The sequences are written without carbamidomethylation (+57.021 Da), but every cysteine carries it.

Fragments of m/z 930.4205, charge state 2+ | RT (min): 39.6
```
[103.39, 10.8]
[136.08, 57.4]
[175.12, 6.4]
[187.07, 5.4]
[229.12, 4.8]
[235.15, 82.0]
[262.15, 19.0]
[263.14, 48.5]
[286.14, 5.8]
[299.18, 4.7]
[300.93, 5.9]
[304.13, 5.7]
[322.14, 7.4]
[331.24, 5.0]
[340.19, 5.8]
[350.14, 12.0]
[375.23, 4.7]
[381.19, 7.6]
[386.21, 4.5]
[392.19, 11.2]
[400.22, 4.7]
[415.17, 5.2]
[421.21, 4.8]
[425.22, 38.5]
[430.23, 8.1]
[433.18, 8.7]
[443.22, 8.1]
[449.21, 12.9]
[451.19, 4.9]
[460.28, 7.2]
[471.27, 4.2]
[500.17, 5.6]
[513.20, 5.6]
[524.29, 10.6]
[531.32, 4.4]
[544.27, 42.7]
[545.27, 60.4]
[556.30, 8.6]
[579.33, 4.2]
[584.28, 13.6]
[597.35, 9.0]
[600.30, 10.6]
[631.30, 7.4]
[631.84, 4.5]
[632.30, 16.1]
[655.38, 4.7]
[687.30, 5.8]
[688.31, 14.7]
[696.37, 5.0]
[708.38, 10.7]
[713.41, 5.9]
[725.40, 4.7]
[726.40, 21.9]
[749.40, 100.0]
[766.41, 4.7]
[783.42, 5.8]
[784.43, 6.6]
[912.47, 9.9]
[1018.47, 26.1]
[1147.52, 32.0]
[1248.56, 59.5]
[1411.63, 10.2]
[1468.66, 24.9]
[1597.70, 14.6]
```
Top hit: YVEGYTEN[Ammonia-loss]GDPQVYSR
Probability: 70%
Interpreted peaks: imm Y = 136.08, y1 = 175.12, int. EG = 187.07, int. VE = 229.12, a2 = 235.15, y2 = 262.15, b2 = 263.14, int. VEG = 286.14, int. GYT-18 = 304.13, int. GYT = 322.14, int. EGY = 350.14, b3 = 392.19, a4 = 421.21, y3 = 425.22, b4 = 449.21, int. EGYT = 451.19, y4 = 524.29, y6 = 749.40, y9 = 1018.47, y10 = 1147.52, y11 = 1248.56, y12 = 1411.63, y13 = 1468.66, y14 = 1597.70

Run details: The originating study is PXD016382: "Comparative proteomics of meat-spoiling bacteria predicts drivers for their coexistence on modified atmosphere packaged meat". Experimental condition: material: bacterial cells; medium: meat simulation medium; time: exponential growth phase. Proteins were subjected to digestion with trypsin. Measured on Q Exactive HF-X (HCD).